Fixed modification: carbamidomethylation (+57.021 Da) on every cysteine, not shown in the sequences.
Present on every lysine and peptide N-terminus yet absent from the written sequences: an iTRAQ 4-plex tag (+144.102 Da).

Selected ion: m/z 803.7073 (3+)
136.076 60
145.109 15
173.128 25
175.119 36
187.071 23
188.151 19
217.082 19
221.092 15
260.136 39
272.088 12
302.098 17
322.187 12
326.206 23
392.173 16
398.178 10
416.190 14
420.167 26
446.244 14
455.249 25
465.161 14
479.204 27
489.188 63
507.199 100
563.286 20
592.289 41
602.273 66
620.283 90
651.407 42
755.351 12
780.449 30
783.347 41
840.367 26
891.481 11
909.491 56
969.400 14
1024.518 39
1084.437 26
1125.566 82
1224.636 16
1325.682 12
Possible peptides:
1) DCSIYGEDTVTDEEGKFR, near certain, 99%
Modified residues: only the fixed ones
Share of listed intensity explained: 92%
Bonds covered: 15 of 17
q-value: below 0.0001
Source protein: BOS complex subunit NOMO1 (Nomo1, Q6GQT9)
Protein positions: 979-996
Observed mass: 2408.100 Da
Residues whose order the peaks leave open: E7-D8, G15-K16
Labelled peaks:
  136.076 immonium Y
  145.109 cleaved tag
  175.119 y1
  187.071 internal GE
  217.082 internal DT
  221.092 internal YG
  260.136 b1
  302.098 internal GED
  322.187 y2
  326.206 y4(2+)
  392.173 a2
  420.167 b2
  446.244 y6-H2O(2+)
  455.249 y6(2+)
  465.161 internal YGED
  479.204 a3
  489.188 b3-H2O
  507.199 b3
  563.286 y8(2+)
  592.289 a4
  602.273 b4-H2O
  620.283 b4
  651.407 y4
  755.351 a5
  780.449 y5
  783.347 b5
  840.367 b6
  891.481 y6-H2O
  909.491 y6
  1024.518 y7
  1084.437 b8
  1125.566 y8
  1224.636 y9
  1325.682 y10

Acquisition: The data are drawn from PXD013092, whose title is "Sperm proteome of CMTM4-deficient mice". Sample organism: Mus musculus. Sample details: material: sperm; itraq mix: Cmtm4 knockout and wild type. Proteolysis was carried out with trypsin. These spectra were measured on Q Exactive.